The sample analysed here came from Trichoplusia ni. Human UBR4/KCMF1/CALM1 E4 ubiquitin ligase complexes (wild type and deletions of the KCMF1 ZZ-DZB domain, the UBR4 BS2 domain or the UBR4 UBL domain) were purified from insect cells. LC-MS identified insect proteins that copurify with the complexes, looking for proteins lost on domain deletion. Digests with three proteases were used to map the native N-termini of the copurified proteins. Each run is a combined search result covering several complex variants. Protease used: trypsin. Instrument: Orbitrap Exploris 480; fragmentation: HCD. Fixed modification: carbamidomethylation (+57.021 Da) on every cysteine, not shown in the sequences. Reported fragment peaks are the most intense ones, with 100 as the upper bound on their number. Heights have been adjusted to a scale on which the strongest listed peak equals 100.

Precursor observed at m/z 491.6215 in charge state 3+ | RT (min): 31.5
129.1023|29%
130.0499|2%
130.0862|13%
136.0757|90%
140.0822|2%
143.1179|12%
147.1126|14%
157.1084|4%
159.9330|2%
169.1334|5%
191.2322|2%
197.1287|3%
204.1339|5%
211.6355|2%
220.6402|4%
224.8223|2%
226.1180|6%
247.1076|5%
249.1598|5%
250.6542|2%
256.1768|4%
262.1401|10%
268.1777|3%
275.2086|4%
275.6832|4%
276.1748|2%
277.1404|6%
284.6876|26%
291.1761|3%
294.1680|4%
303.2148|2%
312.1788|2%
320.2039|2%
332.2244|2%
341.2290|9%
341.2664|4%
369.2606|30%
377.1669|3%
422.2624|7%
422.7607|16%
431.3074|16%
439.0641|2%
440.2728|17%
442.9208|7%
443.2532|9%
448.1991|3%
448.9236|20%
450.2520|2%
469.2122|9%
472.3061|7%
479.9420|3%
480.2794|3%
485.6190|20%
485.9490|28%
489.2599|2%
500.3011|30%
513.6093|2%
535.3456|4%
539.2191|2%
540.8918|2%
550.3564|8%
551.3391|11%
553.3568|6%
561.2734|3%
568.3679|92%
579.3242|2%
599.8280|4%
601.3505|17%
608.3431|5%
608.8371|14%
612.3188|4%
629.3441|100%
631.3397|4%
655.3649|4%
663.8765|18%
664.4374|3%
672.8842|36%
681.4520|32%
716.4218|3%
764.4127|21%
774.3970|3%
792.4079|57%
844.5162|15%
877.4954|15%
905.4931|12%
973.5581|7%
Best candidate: RVLMEYIHRKK
ID confidence: 99%
Alternative assignments: n/a
Formula: C66H113N21O15S; Precursor mass error: -1.3 ppm; Intensity explained: 75%; Source protein: Ribosomal protein L19 (LOC113496638, A0A7E5VTX2); Species: Trichoplusia ni; Observed mass: 1471.843 Da; Residues the ladder does not order: R1-V2
Labelled peaks: 129.1023 = y1-H2O, 130.0862 = y1-NH3, 136.0757 = immonium Y, 147.1126 = y1, 250.6542 = b4++, 256.1768 = b2, 275.2086 = y2, 276.1748 = y4-NH3++, 284.6876 = y4++, 294.1680 = int. HR, 341.2290 = y5++, 341.2664 = a3, 369.2606 = b3, 422.2624 = int. HRK, 422.7607 = y6++, 431.3074 = y3, 472.3061 = a4, 485.6190 = parent-H2O+++, 485.9490 = parent-NH3+++, 500.3011 = b4, 535.3456 = int. IHRK, 550.3564 = y4-H2O, 551.3391 = y4-NH3, 568.3679 = y4, 599.8280 = b9++, 601.3505 = a5, 612.3188 = b5-NH3, 629.3441 = b5, 655.3649 = b10-NH3++, 663.8765 = b10++, 681.4520 = y5, 764.4127 = a6, 774.3970 = b6-H2O, 792.4079 = b6, 844.5162 = y6, 877.4954 = a7, 905.4931 = b7, 973.5581 = y7